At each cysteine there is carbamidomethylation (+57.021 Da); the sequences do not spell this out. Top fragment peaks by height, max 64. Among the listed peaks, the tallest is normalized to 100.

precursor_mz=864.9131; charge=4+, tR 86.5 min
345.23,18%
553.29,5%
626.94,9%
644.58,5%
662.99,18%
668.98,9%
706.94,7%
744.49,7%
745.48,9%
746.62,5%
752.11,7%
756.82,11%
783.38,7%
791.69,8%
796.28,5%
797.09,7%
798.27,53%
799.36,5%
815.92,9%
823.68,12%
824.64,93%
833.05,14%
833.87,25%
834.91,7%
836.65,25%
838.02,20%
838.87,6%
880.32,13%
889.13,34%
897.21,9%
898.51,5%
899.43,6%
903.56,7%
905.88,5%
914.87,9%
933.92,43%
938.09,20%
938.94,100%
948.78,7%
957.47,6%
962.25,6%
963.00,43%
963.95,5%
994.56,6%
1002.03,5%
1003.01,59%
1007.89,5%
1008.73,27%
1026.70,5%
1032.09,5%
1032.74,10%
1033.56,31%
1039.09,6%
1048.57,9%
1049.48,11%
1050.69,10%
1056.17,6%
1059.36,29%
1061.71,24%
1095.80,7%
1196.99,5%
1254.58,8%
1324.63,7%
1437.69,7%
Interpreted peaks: 345.23 y3+; 745.48 y7+; 746.62 y7+ M+1; 798.27 y22+++; 824.64 y15++; 880.32 b7+; 889.13 y16++; 938.94 y17++; 957.47 y9-H2O+; 1003.01 y18++; 1059.36 y19++; 1061.71 b19++
Best candidate: QFCHSGYANGFALKVEPSQFGRDDTALN(+0.98)GIR
Assignment confidence: 70%
Other contenders: QFCHSGYAN(+0.98)GFALKVEPSQFGRDDTALNGIR (prob. 15%); another sequence or form (prob. 15%)
The peaks do not settle the modification site.
Neutral mass: 3455.623 Da

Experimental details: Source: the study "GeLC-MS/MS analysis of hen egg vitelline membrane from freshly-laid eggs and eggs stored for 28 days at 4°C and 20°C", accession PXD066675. The analysed material came from Gallus gallus. Peptides were produced with trypsin as the protease. These spectra were measured on LTQ Orbitrap Velos. Low-resolution MS/MS; allow 0.5 m/z on fragment masses.